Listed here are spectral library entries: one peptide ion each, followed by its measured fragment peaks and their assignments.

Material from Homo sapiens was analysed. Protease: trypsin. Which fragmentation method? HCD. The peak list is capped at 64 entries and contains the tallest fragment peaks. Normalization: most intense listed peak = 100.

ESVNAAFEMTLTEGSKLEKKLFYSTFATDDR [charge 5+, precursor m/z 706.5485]
120.081 100 F immonium
158.092 13 y1-17
171.076 13
175.119 26 y1
186.087 21 int. NA
187.143 16
191.117 22 int. AF-28
198.087 34
199.071 13 b2-18
214.118 22 int. VN
216.098 24
219.111 13 int. AF
249.123 22 int. TF
252.133 14
257.124 16 int. NAA
259.139 23
276.154 13
277.117 33 int. FE
287.135 24
290.145 86 y2
298.139 13 b3-18
347.191 56
384.149 31
401.176 14
412.180 21 b4-18
460.276 37
483.219 88 b5-18
503.224 13
506.219 62 y4
509.232 12
531.219 14
537.228 13
554.258 29 b6-18
572.272 17 b6
573.358 25
577.256 82 y5
660.263 13
697.851 20
698.345 13
724.323 46 y6
736.420 61
779.396 24 y20^3
817.091 16 y21^3
817.424 32 y21^3 13C
825.365 20 y7
850.777 32 y22^3
865.465 94
888.780 20
894.450 29 y23^3
912.409 31 y8
931.793 20
937.481 22 y24^3
937.803 34
986.493 14 y25^3
986.827 37 y25^3 13C
1012.534 82
1053.543 14 y18^2
1075.464 22 y9
1117.571 14
1126.576 80
1169.103 19
1197.609 20
1222.539 18 y10
1254.636 33
Match confidence: 99%